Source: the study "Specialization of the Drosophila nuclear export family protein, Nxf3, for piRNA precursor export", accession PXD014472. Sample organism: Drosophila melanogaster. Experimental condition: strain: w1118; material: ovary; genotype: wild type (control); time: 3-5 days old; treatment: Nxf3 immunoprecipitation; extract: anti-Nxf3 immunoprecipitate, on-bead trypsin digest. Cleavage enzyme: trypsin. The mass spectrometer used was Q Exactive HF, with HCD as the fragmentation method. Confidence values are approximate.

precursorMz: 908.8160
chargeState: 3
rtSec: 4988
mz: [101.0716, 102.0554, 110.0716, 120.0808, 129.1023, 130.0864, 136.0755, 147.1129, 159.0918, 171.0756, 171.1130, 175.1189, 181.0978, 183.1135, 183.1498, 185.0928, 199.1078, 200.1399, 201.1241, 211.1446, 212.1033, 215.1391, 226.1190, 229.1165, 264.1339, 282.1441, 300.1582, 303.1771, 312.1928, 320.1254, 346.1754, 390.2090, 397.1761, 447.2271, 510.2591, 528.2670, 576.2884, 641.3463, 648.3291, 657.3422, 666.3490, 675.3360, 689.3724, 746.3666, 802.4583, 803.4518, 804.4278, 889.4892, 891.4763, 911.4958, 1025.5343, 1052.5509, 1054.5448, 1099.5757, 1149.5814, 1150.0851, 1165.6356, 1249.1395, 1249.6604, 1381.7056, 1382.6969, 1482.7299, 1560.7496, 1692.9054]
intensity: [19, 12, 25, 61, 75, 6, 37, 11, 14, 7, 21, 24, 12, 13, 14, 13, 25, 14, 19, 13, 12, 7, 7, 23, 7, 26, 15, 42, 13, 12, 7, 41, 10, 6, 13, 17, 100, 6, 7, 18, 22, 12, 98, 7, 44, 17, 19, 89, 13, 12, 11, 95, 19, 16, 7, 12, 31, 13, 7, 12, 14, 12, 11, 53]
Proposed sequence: IDPTTFASAKPLTSEIYSLIWSGAR
Certainty: 99%
Calculated mass: 2723.4170 Da; Precursor mass error: +3.4 ppm; Explained intensity: 67%; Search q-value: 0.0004; Neutral mass: 2723.426 Da; Stretches of unproven order: I1-D2, P3-T5, S8-K10, P11-T13, S14-E15, G23-A24
Matched peaks: 576.2884: y(5), 689.3724: y(6), 1052.5509: y(9), 889.4892: y(8), 120.0808: Imm-F, 1692.9054: y(15), 802.4583: y(7), 303.1771: y(3), 390.2090: y(4), 136.0755: Imm-Y, 1165.6356: y(10), 199.1078: int. PT, 175.1189: y(1), 229.1165: b(2), 171.1130: int. PT-CO, 201.1241: a(2), 528.2670: b(5), 1382.6969: y(12) M+1, 200.1399: int. AK, 159.0918: Imm-W, 183.1498: int. PL-CO, 211.1446: int. PL, 510.2591: b(5)-H2O, 312.1928: int. PLT, 675.3360: b(6), 102.0554: Imm-E, 1381.7056: y(12), 181.0978: int. PT-H2O, 215.1391: int. LT, 746.3666: b(7), 641.3463: int. PLTSEI, 447.2271: int. PTTF